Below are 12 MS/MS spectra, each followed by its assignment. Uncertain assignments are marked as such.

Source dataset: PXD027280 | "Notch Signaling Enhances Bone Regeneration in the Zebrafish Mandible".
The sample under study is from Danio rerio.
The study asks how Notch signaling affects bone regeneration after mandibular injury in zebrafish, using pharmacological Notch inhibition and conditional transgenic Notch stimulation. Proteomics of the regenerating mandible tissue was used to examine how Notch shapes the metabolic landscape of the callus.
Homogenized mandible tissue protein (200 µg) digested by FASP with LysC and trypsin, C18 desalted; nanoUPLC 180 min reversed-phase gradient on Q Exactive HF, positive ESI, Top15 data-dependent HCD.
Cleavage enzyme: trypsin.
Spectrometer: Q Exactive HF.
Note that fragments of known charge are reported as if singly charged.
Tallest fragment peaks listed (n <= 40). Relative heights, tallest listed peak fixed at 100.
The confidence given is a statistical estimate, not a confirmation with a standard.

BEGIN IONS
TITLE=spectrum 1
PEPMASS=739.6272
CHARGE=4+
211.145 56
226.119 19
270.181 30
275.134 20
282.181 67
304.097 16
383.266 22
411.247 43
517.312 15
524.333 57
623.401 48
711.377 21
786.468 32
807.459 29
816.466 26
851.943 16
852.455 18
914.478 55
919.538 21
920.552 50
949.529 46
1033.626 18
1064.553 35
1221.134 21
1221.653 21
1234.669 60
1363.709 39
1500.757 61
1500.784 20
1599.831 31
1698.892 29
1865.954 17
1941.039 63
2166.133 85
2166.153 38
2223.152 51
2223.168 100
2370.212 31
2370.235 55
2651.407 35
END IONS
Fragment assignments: 411.25 y3 +HVR, 524.33 y4 +L, 623.40 y5 +V, 786.47 y6 +Y, 949.53 y7 +Y, 1064.55 y8 +D, 1234.67 y10 +GL, 1363.71 y11 +E, 1500.76 y12 +H, 1599.83 y13 +V, 1698.89 y14 +V, 914.48 y15²⁺ +E, 1941.04 y16 +I, 2166.13 y18 +PQ, 2223.15 y19 +G, 2370.24 y20 +F, 1221.13 y21²⁺ +A, 2651.41 y23 +PL, 304.10 b3 +DGM, 211.15 internal PL, 226.12 internal PQ, 282.18 internal PLA
Rank 1: DGMPLAFGPQIEVVHEGLDYYVLHVR with an M+1 precursor - high

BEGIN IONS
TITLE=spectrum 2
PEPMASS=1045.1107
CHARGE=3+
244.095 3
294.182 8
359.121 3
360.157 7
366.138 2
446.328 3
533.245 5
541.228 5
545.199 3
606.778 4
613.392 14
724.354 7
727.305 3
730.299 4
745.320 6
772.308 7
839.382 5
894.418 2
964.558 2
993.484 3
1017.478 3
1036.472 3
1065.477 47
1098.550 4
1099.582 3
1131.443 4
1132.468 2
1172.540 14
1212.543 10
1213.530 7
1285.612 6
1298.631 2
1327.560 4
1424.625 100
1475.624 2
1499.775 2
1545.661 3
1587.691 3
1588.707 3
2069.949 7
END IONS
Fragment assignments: 294.18 y2 +FK, 724.35 y6, 839.38 y7 +D, 1065.48 y9 +PE, 533.25 y9²⁺, 1212.54 y10 +F, 606.78 y10²⁺, 1327.56 y11 +D, 1424.63 y12 +P, 1587.69 y13 +Y, 244.10 b3 +AGD, 359.12 b4 +D, 545.20 b5 +W, 745.32 b7 +SI, 1545.66 b16, 727.31 b7-H2O, 360.16 internal PDF, 1588.71 y13 M+1
Rank 1: AGDDWSIALNDGSGDAYPDFPEDSEVDFK with an M+1 precursor - fairly high

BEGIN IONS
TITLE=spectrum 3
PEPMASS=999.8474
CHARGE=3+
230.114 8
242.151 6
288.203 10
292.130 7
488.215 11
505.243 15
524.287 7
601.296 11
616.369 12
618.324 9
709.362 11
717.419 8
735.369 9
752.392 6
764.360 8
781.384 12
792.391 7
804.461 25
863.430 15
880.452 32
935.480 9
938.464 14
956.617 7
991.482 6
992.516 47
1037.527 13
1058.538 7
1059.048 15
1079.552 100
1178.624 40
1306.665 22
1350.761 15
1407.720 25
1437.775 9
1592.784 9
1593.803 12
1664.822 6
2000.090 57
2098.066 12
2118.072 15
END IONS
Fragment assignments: 288.20 y2 +LR, 616.37 y5 +NTI, 717.42 y6 +T, 804.46 y7 +S, 935.48 y8 +M, 992.52 y9 +G, 1079.55 y10 +S, 1178.62 y11 +V, 1306.67 y12 +Q, 1407.72 y13 +T, 1592.78 y15 +GQ, 1058.54 y22²⁺, 292.13 b2 +QY, 505.24 b4 +NV, 618.32 b5 +I, 781.38 b6 +Y, 880.45 b7 +V, 2098.07 y22-H2O, 488.22 b4-NH3, 601.30 b5-NH3, 764.36 b6-NH3, 863.43 b7-NH3, 230.11 internal QT, 1059.05 y22²⁺ M+1
Rank 1: QYNVIYVPVAGGAAGQTQVSGMSTNTILR with an M+2 precursor - fairly high; or QYNVIYVPVAGGAAGQ(deam)TQVSGMSTNTILR with an M+1 precursor - very low

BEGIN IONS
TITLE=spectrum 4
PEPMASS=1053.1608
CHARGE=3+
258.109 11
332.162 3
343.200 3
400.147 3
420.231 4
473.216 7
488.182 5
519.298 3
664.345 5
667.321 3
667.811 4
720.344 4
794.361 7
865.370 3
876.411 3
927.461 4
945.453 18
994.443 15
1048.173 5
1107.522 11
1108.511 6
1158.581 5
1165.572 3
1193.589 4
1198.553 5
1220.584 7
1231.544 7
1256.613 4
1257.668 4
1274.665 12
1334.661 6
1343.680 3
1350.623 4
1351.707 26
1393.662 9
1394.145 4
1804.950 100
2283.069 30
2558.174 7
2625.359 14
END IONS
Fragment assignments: 420.23 y3 +C(cam)LK, 519.30 y4 +V, 794.36 y6 +C(cam)D, 994.44 y8 +EA, 1107.52 y9 +I, 1220.58 y10 +I, 1350.62 y24²⁺, 1394.15 y25²⁺ +S, 258.11 b3 +GAE
Rank 1: GAEISEEN(deam)SEGGLHVDLAQIIEAC(cam)DVC(cam)LK - low; or GAEISEENSEGGLHVDLAQ(deam)IIEAC(cam)DVC(cam)LK - very low; or GAEISEENSEGGLHVDLAQIIEAC(cam)DVC(cam)LK with an M+1 precursor - very low

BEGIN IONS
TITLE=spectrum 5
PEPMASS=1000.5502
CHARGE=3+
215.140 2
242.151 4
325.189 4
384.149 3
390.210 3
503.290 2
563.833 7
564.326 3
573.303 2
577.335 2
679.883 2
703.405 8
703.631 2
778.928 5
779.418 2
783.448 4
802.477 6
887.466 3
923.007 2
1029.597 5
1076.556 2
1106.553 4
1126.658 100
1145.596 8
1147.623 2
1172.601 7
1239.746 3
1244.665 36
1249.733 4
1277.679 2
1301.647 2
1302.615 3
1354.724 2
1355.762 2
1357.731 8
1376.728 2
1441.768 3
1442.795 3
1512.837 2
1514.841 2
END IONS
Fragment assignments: 390.21 y4, 503.29 y5 +I, 703.41 y7 +SI, 802.48 y8 +V, 1029.60 y11 +GGL, 1126.66 y12 +P, 563.83 y12²⁺, 1239.75 y13 +L, 1512.84 y16 +ASD, 783.45 b7, 1145.60 b10 +FSQ, 1244.67 b11 +V, 1357.73 b12 +L, 215.14 internal IT, 242.15 internal LQ, 325.19 internal LPGG
Rank 1: YPLPALQFSQVLQASDLPGGLVSIITGGR with an M+2 precursor - fairly high; or YPLPALQFSQVLQ(deam)ASDLPGGLVSIITGGR with an M+1 precursor - very low

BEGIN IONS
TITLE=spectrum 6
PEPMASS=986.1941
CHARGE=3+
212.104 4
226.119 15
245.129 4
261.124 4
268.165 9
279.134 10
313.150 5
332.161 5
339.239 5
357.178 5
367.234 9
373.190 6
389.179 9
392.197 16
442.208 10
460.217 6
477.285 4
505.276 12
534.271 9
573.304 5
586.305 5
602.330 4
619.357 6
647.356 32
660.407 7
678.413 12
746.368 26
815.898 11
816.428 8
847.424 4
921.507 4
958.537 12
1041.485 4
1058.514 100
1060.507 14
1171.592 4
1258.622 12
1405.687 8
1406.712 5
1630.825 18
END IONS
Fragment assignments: 746.37 y7, 847.42 y8 +T, 1058.51 y10 +PN, 1171.59 y11 +L, 586.31 y11²⁺, 1258.62 y12 +S, 1405.69 y13 +F, 1630.83 y15 +PQ, 815.90 y15²⁺, 534.27 b5, 647.36 b6 +I, 958.54 b9 +PTI, 1041.49 y10-NH3, 619.36 a6, 212.10 internal PN, 226.12 internal PQ, 245.13 internal PF, 268.17 internal IPG, 313.15 internal PNT, 367.23 internal PGLV, 373.19 internal PQF, 392.20 internal PFF, 460.22 internal PQFS, 573.30 internal PQFSL, 602.33 internal PFFIP
Rank 1: AAPFFIPTIPGLVPQFSLPNTPSEAQSK with an M+2 precursor - fairly high

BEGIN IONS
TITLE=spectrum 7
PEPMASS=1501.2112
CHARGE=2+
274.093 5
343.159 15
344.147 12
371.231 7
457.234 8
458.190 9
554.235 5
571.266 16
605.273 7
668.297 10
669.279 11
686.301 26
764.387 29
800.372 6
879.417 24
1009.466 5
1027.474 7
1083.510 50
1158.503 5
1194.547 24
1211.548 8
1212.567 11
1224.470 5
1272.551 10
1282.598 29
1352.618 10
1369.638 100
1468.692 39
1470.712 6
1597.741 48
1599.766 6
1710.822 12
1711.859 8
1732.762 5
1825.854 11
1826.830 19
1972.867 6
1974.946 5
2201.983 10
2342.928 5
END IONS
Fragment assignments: 764.39 y6, 879.42 y7 +D, 1083.51 y9 +GF, 1211.55 y10 +Q, 1282.60 y11 +A, 1369.64 y12 +S, 1468.69 y13 +V, 1597.74 y14 +E, 1710.82 y15 +I, 1825.85 y16 +D, 344.15 b3 +LDD, 457.23 b4 +L, 571.27 b5 +N, 686.30 b6 +D, 1027.47 b9 +INN, 371.23 y3-H2O, 1194.55 y10-NH3, 1352.62 y12-NH3, 554.24 b5-NH3, 668.30 b6-H2O, 669.28 b6-NH3, 1009.47 b9-H2O, 1272.55 b11-NH3, 343.16 internal DLN, 458.19 internal DDLN
Rank 1: LDDLNDINNFDIEVSAQGFDNNFEIK with an M+2 precursor - medium; or LDDLNDIN(deam)NFDIEVSAQGFDNNFEIK with an M+1 precursor - very low

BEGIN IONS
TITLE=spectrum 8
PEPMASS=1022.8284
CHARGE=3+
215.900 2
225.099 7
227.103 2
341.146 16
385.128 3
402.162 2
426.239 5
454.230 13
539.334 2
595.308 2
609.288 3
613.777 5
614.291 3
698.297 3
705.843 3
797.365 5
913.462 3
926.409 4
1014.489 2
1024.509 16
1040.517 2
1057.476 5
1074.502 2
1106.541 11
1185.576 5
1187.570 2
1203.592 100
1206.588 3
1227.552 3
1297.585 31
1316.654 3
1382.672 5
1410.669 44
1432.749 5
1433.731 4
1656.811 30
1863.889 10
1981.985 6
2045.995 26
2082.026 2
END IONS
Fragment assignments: 609.29 y5, 1106.54 y10, 1203.59 y11 +P, 1316.65 y12 +L, 1656.81 y15 +PEN, 225.10 b2 +SH, 385.13 b3 +C(cam), 698.30 b6 +IAE, 797.37 b7 +V, 926.41 b8 +E, 613.78 b10²⁺ +K(cam)D, 1297.59 b11 +A, 1410.67 b12 +I, 705.84 b12²⁺, 1863.89 b16, 1185.58 y11-H2O, 1382.67 a12, 227.10 internal PE, 341.15 internal PEN, 454.23 internal IPEN, 595.31 internal PPLTAD
Rank 1: SHC(cam)IAEVEK(cam)DAIPENLPPLTADFAEDK - very low; or SHC(cam)IAEVEKD(cam)AIPENLPPLTADFAEDK - very low

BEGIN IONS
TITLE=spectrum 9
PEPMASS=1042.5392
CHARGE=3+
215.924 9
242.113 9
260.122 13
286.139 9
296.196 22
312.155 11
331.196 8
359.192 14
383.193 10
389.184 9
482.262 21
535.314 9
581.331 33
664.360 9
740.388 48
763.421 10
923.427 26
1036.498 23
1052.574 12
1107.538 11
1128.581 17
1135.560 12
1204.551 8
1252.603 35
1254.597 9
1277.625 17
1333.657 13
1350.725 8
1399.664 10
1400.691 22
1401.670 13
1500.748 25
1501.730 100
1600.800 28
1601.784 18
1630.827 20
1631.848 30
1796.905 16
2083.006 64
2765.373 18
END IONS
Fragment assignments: 740.39 y6, 1128.58 y10, 1630.83 y14, 1333.66 y25²⁺, 2765.37 y26 +V, 260.12 b3 +TTG, 359.19 b4 +V, 242.11 b3-H2O, 1400.69 b28-H2O²⁺, 331.20 a4
Rank 1: TTGVVLDAGDGVTHAVPIYEGFAIPHSIMR with an M+2 precursor - low

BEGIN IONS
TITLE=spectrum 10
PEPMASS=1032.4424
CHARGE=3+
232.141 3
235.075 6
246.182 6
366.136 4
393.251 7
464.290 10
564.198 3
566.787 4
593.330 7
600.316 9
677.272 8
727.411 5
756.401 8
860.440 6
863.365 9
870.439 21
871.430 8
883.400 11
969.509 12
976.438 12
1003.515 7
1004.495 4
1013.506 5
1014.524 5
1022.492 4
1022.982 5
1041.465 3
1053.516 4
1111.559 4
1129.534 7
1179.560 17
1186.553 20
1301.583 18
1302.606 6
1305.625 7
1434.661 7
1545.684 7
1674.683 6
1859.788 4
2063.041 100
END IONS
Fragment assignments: 246.18 y2 +VK, 393.25 y3 +F, 464.29 y4 +A, 593.33 y5 +E, 756.40 y6 +Y, 870.44 y7 +N, 969.51 y8 +V, 1129.53 y9 +C(cam), 1186.55 y10 +G, 1301.58 y11 +N(deam), 1674.68 y14 +EDE, 1859.79 y16 +GQ, 235.08 b2 +M(ox)S, 564.20 b5 +EAE, 677.27 b6 +I, 976.44 b9 +DAL
Rank 1: M(ox)SEAEIDALMQGQEDEN(deam)GC(cam)VNYEAFVK with an M+1 precursor - fairly high

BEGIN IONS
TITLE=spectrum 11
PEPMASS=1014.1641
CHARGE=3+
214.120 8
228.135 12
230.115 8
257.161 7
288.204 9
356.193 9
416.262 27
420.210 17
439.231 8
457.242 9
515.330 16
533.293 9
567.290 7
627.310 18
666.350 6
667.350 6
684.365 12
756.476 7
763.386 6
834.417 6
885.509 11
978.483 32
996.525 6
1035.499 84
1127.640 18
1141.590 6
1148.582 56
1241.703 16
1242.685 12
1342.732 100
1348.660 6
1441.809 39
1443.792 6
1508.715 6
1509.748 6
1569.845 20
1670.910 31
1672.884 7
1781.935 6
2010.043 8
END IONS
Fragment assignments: 420.21 y4, 533.29 y5 +I, 763.39 y7 +TE, 834.42 y8 +A, 978.48 y10 +GS, 1035.50 y11 +G, 1148.58 y12 +L, 1508.72 y15 +C(cam)SI, 1141.59 y22²⁺, 214.12 b3 +GVG, 627.31 b13-NH3²⁺, 228.14 internal VGA
Rank 1: GVGASEEEIAAAK(cam)YVC(cam)SILGGSATEISEGK - very low

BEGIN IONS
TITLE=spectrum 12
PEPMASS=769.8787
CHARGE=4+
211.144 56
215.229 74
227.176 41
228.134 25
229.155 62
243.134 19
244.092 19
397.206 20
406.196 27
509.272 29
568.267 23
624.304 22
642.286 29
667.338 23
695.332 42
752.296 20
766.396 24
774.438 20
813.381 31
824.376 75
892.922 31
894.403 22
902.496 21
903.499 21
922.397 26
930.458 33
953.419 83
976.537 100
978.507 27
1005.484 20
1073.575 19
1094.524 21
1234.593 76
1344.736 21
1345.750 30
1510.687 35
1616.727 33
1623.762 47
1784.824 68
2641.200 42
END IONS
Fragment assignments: 509.27 y4, 624.30 y5 +D, 695.33 y6 +A, 824.38 y7 +E, 953.42 y8 +E, 1234.59 y11 +PAL, 227.18 b2 +LL
Rank 1: LLPLEETYLFHDFHSPALEEADFQSK - fairly high